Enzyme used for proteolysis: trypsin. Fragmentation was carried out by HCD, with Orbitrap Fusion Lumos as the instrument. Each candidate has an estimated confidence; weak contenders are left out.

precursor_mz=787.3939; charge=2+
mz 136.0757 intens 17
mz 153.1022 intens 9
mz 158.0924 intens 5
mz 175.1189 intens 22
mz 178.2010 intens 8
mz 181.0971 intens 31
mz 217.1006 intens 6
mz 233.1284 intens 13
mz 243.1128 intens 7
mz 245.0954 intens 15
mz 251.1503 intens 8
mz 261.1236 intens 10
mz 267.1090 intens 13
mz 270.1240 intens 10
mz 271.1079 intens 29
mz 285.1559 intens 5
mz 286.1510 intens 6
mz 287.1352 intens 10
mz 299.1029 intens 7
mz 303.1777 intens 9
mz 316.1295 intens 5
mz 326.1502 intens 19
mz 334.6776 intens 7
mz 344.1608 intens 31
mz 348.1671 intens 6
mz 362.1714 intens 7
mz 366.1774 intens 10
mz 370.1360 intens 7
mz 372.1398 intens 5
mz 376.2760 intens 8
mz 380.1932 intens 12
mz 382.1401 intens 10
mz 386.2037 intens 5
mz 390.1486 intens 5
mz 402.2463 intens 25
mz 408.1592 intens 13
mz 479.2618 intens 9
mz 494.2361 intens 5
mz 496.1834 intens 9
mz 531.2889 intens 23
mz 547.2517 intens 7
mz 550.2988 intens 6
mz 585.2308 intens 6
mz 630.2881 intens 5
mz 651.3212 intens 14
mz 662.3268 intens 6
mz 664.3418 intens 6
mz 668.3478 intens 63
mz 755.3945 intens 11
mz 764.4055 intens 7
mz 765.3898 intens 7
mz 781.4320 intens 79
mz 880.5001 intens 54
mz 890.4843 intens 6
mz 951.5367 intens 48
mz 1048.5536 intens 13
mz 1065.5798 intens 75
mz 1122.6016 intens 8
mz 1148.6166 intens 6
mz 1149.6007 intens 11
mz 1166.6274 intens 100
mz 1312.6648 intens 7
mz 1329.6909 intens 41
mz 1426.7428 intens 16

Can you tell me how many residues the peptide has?
Residues: 13.

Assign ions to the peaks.
y1 +R 175.1189; y2 +Q 303.1777; y3 +V 402.2463; y4 +E 531.2889; y5 +H 668.3478; y6 +I 781.4320; y7 +V 880.5001; y8 +A 951.5367; y9 +N 1065.5798; y10 +T 1166.6274; y11 +Y 1329.6909; y12 +P 1426.7428; b2 +M(+15.99)P 245.0954; b3 +Y 408.1592; y1-NH3 158.0924; y2-NH3 286.1510; y5-NH3 651.3212; y6-NH3 764.4055; y9-NH3 1048.5536; y10-H2O 1148.6166; y10-NH3 1149.6007; y11-NH3 1312.6648; b2-CH4SO 181.0971; b3-CH4SO 344.1608; b3-H2O 390.1486; b6-CH4SO 630.2881; a2 217.1006; p-CH4SO++ 755.3945; internal PY-CO 233.1284; internal IH 251.1503; internal PY 261.1236; internal HE 267.1090; internal NAV 285.1559; internal TNA 287.1352; internal HEV-H2O 348.1671; internal PYT 362.1714; internal HEV 366.1774; internal IHE 380.1932; internal TNAV 386.2037; internal VIHE 479.2618; internal HEVQ 494.2361; internal PYTNA 547.2517; Y immonium 136.0757

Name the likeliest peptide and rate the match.
M(+15.99)PYTNAVIHEVQR
Match confidence: high

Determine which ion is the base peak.
m/z 1166.6274 is labelled y10, which refers to the last 10 residues (TNAVIHEVQR), charge 1+.